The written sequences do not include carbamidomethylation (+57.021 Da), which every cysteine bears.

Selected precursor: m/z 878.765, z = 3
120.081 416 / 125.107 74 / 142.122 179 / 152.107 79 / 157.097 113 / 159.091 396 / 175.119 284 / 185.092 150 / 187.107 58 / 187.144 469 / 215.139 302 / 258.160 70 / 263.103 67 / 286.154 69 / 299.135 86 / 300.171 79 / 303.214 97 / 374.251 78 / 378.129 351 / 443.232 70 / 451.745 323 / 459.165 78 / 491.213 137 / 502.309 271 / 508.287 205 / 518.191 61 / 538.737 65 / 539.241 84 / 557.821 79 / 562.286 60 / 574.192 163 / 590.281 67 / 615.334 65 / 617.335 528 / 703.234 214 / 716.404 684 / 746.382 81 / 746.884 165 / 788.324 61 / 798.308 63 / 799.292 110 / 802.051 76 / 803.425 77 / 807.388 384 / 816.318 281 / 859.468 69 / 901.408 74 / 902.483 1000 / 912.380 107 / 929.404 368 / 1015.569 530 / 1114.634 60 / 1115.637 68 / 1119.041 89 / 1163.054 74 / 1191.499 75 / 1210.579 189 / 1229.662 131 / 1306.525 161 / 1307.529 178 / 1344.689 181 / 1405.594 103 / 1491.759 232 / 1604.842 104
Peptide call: LTPSNCDELLFDDVIWVDQAKR - very high
PTMs: only the fixed ones | Chemical formula: C116H180N30O38S | Intensity explained: 77% | Bond coverage: 16 of 21 | Neutral mass: 2633.273 Da
Annotation: imm F = 120.081; internal PS-CO = 157.097; imm W = 159.091; y1 = 175.119; internal PS = 185.092; a2 = 187.144; b2 = 215.139; internal WV-CO = 258.160; internal FD = 263.103; internal WV = 286.154; internal PSN = 299.135; internal IW = 300.171; y2 = 303.214; y3 = 374.251; internal FDD = 378.129; y7-NH3++ = 443.232; y7++ = 451.745; internal PSNC = 459.165; internal LFDD = 491.213; y4 = 502.309; y8++ = 508.287; internal CDEL = 518.191; y9++ = 557.821; internal PSNCD = 574.192; y10++ = 615.334; y5 = 617.335; internal PSNCDE = 703.234; y6 = 716.404; y12++ = 746.382; b7 = 788.324; y20+++ = 807.388; y14++ = 859.468; y7 = 902.483; y8 = 1015.569; y9 = 1114.634; y9 isotope = 1115.637; y20++ = 1210.579; y10 = 1229.662; y11 = 1344.689; y12 = 1491.759; y13 = 1604.842

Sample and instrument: Metaproteomic analysis of biological traces recovered from historical garments to identify proteins from humans, microbes and other organisms. Thirteen textile samples were analysed. Sample details: material: biological traces on historical clothing; extract: SDS-PAGE single band, trypsin digest. Proteolysis was carried out with trypsin. The instrument in this experiment was Orbitrap Astral.